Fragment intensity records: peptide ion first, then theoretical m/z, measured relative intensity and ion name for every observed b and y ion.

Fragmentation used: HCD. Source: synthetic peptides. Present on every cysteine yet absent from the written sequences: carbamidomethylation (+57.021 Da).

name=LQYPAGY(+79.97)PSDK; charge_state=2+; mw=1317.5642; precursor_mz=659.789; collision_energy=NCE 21
#mass,Rel. Int.,annotation
242.150,859,b2
405.213,529,b3
446.225,70,y4
457.686,80,y8++
502.266,10,b4
539.218,539,y9++
573.303,20,b5
603.247,50,y10++
689.254,10,y5
746.276,50,y6
817.313,50,y7
873.354,50,b7
914.366,999,y8
1077.429,509,y9

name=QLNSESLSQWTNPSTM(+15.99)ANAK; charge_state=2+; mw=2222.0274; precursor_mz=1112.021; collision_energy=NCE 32
#mass,Rel. Int.,annotation
147.113,30,y1
218.150,80,y2
242.150,170,b2
332.193,130,y3
356.193,110,b3
403.230,160,y4
443.225,80,b4
550.265,140,y5
572.267,70,b5
651.313,110,y6
659.299,80,b6
738.345,150,y7
772.384,200,b7
835.398,999,y8
859.416,30,b8
949.441,310,y9
987.474,120,b9
1050.488,400,y10
1173.553,130,b10
1236.568,260,y11
1364.626,50,y12
1388.644,110,b12
1451.658,180,y13
1564.742,20,y14
1651.774,20,y15

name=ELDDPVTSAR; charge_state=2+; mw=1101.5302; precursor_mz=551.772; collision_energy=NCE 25
#mass,Rel. Int.,annotation
175.119,40,y1
243.134,150,b2
246.156,60,y2
315.682,559,y6++
333.188,230,y3
358.161,30,b3
373.196,90,y7++
430.709,20,y8++
434.236,529,y4
473.188,80,b4
487.251,30,y9++
533.304,120,y5
630.357,999,y6
669.309,10,b6
745.384,180,y7
860.411,450,y8

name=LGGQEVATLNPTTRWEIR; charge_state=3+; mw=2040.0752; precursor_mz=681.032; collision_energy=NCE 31
#mass,Rel. Int.,annotation
171.113,120,b2
175.119,90,y1
228.134,40,b3
288.203,150,y2
356.193,80,b4
485.235,50,b5
529.791,90,y8++
584.304,20,b6
586.812,60,y9++
643.354,100,y10++
693.878,300,y11++
729.397,999,y12++
778.931,679,y13++
843.452,579,y14++
907.481,40,y15++
935.992,120,y16++
964.503,350,y17++